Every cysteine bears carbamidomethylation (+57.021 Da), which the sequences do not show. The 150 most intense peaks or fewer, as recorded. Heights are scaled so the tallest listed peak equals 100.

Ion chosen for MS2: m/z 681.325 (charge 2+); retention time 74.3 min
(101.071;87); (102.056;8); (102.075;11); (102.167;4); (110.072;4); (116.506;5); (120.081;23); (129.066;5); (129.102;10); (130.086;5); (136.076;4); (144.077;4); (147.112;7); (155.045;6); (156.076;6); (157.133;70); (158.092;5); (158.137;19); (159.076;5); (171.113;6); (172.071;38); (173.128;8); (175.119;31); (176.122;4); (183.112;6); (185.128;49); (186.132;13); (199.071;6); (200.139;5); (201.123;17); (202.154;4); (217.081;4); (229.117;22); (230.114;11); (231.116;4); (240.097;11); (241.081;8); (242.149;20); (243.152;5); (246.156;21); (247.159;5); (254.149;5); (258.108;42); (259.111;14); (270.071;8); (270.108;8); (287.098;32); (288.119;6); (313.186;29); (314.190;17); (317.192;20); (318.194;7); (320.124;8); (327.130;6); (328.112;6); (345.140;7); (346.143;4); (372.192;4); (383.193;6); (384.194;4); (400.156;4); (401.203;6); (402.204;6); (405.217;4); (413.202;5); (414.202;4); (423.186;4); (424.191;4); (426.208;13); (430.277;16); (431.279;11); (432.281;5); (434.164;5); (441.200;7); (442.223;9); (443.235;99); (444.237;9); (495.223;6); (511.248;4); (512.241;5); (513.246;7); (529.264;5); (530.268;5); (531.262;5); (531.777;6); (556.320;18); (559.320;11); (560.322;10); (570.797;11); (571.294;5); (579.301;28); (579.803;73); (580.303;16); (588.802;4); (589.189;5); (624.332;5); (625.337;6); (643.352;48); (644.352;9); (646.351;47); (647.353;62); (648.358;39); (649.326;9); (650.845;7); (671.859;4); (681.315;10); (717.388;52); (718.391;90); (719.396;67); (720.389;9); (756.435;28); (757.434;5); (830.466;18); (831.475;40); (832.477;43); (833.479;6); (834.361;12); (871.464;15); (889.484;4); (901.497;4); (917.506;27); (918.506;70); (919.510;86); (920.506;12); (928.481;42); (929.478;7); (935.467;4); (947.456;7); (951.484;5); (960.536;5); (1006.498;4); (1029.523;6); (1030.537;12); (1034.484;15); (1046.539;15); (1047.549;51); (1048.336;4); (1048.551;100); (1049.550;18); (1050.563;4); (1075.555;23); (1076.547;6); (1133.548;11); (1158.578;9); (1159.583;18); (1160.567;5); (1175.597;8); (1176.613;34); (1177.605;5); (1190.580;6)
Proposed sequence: NGDFGDLSLPGNR
Estimated confidence: secure
Other possibilities: -
Modifications: none
Chemical formula: C57H88N18O21
Calculated mass: 1360.6371 Da
Share of listed intensity explained: 20%
Cleavages seen: 9 of 12
Observed mass: 1360.635 Da
Order not fixed by the main ion series: N1-G2, P10-N12
Peak annotations:
- F immonium, 120.081
- a2, 144.077
- b2-NH3, 155.045
- y1-NH3, 158.092
- b2, 172.071
- y1, 175.119
- y1 M+1, 176.122
- b3-NH3, 270.071
- b3, 287.098
- internal-GDF, 320.124
- y4-NH3, 426.208
- b4, 434.164
- y4, 443.235
- y4 M+1, 444.237
- y5, 556.320
- b6-NH3, 589.189
- y6-H2O, 625.337
- y6, 643.352
- y6 M+1, 644.352
- y7, 756.435
- y7 M+1, 757.434
- y8, 871.464
- y9, 928.481
- y9 M+1, 929.478
- y10, 1075.555
- y11, 1190.580
Further peaks fit a co-eluting peptide: ALQESLASELAAR [z=2] - b2 185.128, y2 246.156, b3 313.186, y3 317.192, y4 430.277, b5 529.264, y5 559.320, y6 646.351, y7 717.388, y8 830.466, y9 917.506

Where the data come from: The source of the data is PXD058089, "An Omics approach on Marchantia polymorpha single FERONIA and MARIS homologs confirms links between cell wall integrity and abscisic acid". Sample from Marchantia polymorpha. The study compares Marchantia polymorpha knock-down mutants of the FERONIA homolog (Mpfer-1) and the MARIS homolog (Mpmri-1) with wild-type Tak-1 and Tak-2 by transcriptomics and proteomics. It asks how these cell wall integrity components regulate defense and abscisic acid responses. Digestion was done with trypsin. Note that the data were acquired on Q Exactive Plus with HCD fragmentation.